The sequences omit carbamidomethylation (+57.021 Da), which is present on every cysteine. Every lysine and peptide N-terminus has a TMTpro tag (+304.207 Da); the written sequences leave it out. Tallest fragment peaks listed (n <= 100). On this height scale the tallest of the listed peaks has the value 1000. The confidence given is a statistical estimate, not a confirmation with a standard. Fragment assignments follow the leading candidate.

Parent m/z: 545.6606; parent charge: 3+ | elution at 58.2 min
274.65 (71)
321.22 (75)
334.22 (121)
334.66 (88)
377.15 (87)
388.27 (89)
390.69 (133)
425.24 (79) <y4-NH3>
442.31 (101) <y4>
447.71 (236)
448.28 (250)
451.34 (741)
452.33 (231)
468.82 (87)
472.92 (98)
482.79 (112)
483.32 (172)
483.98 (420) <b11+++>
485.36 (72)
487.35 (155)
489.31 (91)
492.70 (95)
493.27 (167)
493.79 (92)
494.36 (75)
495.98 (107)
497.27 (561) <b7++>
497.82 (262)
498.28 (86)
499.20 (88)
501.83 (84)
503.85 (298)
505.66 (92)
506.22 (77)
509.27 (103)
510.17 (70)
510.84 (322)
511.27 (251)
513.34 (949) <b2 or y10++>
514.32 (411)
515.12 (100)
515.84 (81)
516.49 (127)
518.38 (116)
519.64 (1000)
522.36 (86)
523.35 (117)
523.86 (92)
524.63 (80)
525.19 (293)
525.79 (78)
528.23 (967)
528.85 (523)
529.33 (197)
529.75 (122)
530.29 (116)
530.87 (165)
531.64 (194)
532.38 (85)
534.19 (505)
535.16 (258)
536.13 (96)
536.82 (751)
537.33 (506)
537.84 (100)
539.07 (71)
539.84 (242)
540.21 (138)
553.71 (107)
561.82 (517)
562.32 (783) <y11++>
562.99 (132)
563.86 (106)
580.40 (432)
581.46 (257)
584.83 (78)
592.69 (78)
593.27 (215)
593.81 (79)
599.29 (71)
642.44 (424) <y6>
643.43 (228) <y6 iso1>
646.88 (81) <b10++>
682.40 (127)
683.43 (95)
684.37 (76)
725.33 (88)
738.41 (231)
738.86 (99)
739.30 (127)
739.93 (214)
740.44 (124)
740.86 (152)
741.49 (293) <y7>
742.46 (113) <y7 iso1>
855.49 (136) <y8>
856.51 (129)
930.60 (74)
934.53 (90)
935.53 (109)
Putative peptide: AHPGLNVTVVRPA
Chance of being right: 99%
PTMs: only the fixed ones; Precursor error: +0.7 ppm; Share of listed intensity explained: 20%; Bonds covered: 7 of 12; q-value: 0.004; Observed mass: 1633.960 Da; Termini: one end was not made by the enzyme

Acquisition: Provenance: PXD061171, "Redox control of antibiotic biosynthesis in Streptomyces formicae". Material from Streptomyces formicae was analysed. Sample conditions: material: whole-cell biomass; medium: SFM agar; time: 5 days growth. Protease for the digest: trypsin. The peptide ions were fragmented by CID; the mass spectrometer was Orbitrap Eclipse. Fragment tolerance: 0.5 m/z.